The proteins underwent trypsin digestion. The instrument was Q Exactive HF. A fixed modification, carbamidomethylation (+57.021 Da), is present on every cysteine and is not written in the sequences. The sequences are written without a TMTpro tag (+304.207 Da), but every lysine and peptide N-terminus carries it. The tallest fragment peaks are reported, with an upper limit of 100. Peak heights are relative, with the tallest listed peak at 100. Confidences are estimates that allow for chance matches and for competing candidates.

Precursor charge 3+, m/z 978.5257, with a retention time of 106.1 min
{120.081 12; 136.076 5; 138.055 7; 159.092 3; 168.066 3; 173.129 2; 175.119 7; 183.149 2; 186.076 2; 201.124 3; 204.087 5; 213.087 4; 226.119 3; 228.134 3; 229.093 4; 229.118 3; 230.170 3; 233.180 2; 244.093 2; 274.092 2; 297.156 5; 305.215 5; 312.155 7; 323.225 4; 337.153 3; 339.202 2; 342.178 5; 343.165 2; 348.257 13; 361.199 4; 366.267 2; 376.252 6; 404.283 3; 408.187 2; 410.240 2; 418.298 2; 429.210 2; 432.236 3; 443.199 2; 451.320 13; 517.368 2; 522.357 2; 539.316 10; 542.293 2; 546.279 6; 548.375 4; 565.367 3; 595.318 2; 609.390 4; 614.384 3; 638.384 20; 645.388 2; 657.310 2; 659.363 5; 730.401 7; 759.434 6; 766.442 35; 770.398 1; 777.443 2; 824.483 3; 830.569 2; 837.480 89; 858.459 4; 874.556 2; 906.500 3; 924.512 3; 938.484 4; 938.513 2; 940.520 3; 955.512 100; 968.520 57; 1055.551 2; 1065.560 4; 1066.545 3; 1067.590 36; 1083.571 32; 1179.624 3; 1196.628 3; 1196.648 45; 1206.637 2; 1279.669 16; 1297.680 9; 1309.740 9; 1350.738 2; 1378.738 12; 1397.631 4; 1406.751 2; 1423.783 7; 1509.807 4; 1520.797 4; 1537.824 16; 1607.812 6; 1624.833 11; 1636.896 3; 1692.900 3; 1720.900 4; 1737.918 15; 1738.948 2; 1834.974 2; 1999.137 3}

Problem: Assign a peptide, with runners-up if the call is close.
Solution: AYVQAMVETVNNLLQPQALNAWR
Probability: 0.99

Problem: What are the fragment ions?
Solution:
136.076 → imm(Y)
159.092 → imm(W)
173.129 → int. TV-CO
175.119 → y1
201.124 → int. TV
226.119 → int. QP
228.134 → int. VQ
229.093 → int. NN
229.118 → int. VE
297.156 → int. PQA
305.215 → cleaved tag
339.202 → int. LQP
342.178 → int. NNL
348.257 → a1
361.199 → y2
376.252 → b1
410.240 → int. PQAL
429.210 → int. TVNN
432.236 → y3
539.316 → b2
542.293 → y9(2+)
546.279 → y4
595.318 → int. PQALNA
638.384 → b3
659.363 → y5
730.401 → y6
766.442 → b4
837.480 → b5
858.459 → y7
938.484 → y8-NH3
940.520 → a6
955.512 → y8
968.520 → b6
1066.545 → y9-NH3
1067.590 → b7
1083.571 → y9
1196.628 → b8
1196.648 → y10
1279.669 → y22(2+)
1297.680 → b9
1309.740 → y11
1378.738 → b10-H2O
1406.751 → y12-NH3
1423.783 → y12
1520.797 → y13-NH3
1537.824 → y13
1607.812 → b12-NH3
1624.833 → b12
1636.896 → y14
1720.900 → b13-NH3
1737.918 → b13

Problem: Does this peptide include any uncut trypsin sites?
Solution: None present.

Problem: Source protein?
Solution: Adhesion G protein-coupled receptor L3 (Adgrl3, Q9Z173), residues 700 to 722; number of other genes with the same peptide: 1.

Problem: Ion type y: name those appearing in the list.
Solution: y1, y2, y3, y4, y5, y6, y7, y8, y9, y10, y11, y12, y13, y14 and y22.